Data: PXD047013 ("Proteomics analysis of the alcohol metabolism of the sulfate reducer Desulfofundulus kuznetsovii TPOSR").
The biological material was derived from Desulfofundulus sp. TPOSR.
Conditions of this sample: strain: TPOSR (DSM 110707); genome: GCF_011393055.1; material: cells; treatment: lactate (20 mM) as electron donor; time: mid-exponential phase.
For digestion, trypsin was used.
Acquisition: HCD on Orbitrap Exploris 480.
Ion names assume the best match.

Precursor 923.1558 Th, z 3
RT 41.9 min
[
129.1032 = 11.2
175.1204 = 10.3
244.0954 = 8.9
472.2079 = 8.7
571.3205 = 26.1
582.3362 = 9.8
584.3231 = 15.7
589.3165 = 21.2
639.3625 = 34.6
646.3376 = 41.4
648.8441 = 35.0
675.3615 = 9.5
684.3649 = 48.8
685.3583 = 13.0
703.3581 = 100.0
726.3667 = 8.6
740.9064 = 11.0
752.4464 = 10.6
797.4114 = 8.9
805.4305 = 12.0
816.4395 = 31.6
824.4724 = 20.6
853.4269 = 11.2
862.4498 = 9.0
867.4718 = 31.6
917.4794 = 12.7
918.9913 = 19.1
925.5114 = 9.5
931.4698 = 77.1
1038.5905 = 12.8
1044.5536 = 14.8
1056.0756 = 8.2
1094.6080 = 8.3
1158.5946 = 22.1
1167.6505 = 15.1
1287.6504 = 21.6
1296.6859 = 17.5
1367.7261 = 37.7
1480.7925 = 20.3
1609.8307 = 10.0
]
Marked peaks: 175.1204 y1 +R | 589.3165 y5 | 646.3376 y6 +G | 703.3581 y7 +G | 816.4395 y8 +I | 931.4698 y9 +D | 1044.5536 y10 +I | 1158.5946 y11 +N | 1287.6504 y12 +E | 571.3205 b5 | 824.4724 b8 +PGV | 925.5114 b9 +T | 1038.5905 b10 +L | 1167.6505 b11 +E | 584.3231 b11(2+) | 1296.6859 b12 +E | 648.8441 b12(2+) | 1367.7261 b13 +A | 684.3649 b13(2+) | 1480.7925 b14 +I | 740.9064 b14(2+) | 1609.8307 b15 +E | 805.4305 b15(2+) | 862.4498 b16(2+) +N | 918.9913 b17(2+) +I | 582.3362 y6-CH4SO | 639.3625 y7-CH4SO | 752.4464 y8-CH4SO | 867.4718 y9-CH4SO | 675.3615 b13-H2O(2+) | 917.4794 precursor-NH3(3+) | 244.0954 int. EN | 472.2079 int. ENID
Sequence: ETIARPGVTLEEAIENIDIGGPAM(+15.99)VR [99%]
Mods: oxidation on M24
Precursor error: +8.4 ppm
Matched intensity: 92%
Bonds covered: 16 of 25
Stretches of unproven order: E1-R5, P6-V8, P22-V25